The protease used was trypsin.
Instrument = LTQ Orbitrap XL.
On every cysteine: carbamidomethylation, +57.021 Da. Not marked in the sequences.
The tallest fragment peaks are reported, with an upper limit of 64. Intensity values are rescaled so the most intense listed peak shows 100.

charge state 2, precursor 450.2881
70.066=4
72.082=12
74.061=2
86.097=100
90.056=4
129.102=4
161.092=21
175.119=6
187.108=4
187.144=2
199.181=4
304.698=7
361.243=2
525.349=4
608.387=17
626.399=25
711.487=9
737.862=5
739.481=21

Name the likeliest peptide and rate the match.
RLALATLAA
Chance of being right: 0.98

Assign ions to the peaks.
immonium T: 74.061
immonium L/I: 86.097
y1+: 90.056
y2+: 161.092
b6-H2O++: 304.698
b7-H2O++: 361.243
b5+: 525.349
b6-H2O+: 608.387
b6+: 626.399
a7+: 711.487
b7+: 739.481

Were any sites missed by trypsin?
1 missed: after R1.